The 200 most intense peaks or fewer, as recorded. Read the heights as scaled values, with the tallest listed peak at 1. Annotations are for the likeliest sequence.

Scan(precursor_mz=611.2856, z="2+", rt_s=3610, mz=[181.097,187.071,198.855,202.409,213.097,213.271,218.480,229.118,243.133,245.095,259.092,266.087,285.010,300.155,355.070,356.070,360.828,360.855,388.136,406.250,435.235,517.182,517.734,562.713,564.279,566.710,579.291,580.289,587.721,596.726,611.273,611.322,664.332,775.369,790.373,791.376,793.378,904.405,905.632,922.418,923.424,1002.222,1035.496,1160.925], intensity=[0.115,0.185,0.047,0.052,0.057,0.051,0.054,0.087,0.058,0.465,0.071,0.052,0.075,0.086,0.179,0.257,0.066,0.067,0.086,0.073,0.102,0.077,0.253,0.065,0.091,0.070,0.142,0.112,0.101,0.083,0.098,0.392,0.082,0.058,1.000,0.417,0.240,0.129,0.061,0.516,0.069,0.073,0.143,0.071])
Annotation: 406.250 is y3 +MKK; 664.332 is y5 +EE; 793.378 is y6 +E; 922.418 is y7 +E; 1035.496 is y8 +I; 187.071 is b2 +DA; 300.155 is b3 +I; 775.369 is y6-18; 904.405 is y7-18; 388.136 is internal EEE; 923.424 is y7 iso1
Proposed sequence: DAIEEEEMKK
Posterior probability: 0.99
Modified residues: none
Molecular formula: C50H84N12O21S
Error: -2.3 ppm
Share of listed intensity explained: 25%
Bonds covered: 5 of 9
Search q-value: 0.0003
Source protein: Small ribosomal subunit protein uS3 (rpsC, Q8KAH8)
Location: 215-224
Species: Chlorobaculum tepidum
Specificity: one end was not made by the enzyme
Order not fixed by the main ion series: D1-A2, M8-K10

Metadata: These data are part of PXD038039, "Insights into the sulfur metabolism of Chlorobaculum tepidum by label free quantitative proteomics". Source organism: Chlorobaculum tepidum TLS. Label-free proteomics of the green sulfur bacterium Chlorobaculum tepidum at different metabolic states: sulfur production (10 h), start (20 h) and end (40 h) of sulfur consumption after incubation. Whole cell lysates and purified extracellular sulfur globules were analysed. Sample details: material: whole cell lysate; time: 40 hours post incubation. Protease: trypsin. Precursor fragmentation: HCD.